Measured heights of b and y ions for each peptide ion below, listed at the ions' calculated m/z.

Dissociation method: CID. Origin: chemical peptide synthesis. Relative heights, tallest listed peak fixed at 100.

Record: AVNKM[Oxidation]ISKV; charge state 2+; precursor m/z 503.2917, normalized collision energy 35
171.1128	29	b2
246.1812	24	y2
285.1557	14	b3
333.2133	33	y3
380.7047	5	b7^2
413.2507	19	b4
418.2390	100	y7^2
444.7522	52	b8^2
446.2973	19	y4
467.7731	29	y8^2
560.2861	10	b5
593.3327	29	y5
673.3702	62	b6
721.4277	19	y6
760.4022	95	b7
835.4706	71	y7
888.4971	5	b8

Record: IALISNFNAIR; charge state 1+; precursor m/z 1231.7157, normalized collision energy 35
359.2401	8	y3
411.2966	11	b4
473.2831	15	y4
498.3286	25	b5
612.3715	48	b6
620.3515	39	y5
734.3944	46	y6
759.4399	40	b7
821.4265	46	y7
873.4828	20	b8
934.5105	26	y8
944.5200	100	b9
1047.5946	32	y9
1057.6040	29	b10
1118.6317	18	y10

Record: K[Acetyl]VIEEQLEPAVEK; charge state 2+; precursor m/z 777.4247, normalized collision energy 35
270.1812	12	b2
276.1554	8	y2
375.2238	5	y3
383.2653	13	b3
446.2609	1	y4
512.3079	10	b4
543.3137	100	y5
641.3505	10	b5
642.8377	2	y11^2
672.3563	35	y6
769.4091	9	b6
785.4404	13	y7
882.4931	27	b7
913.4989	17	y8
1011.5357	73	b8
1042.5415	28	y9
1108.5885	2	b9
1171.5841	43	y10
1179.6256	7	b10
1278.6940	23	b11
1284.6682	53	y11
1383.7366	1	y12
1407.7366	5	b12

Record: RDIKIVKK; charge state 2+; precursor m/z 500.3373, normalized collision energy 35
147.1128	2	y1
257.1608	4	b4^2
272.1353	3	b2
275.2078	4	y2
363.2371	4	b6^2
374.2762	5	y3
385.2194	4	b3
422.2867	8	y7^2
427.2845	100	b7^2
487.3603	2	y4
513.3143	4	b4
626.3984	7	b5
725.4669	32	b6
728.5392	3	y6
853.5618	14	b7

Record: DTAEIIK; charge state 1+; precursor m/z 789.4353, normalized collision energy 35
260.1969	9	y2
288.1190	6	b3
373.2809	23	y3
417.1616	77	b4
502.3235	28	y4
530.2457	100	b5
573.3607	10	y5
643.3297	31	b6
674.4083	73	y6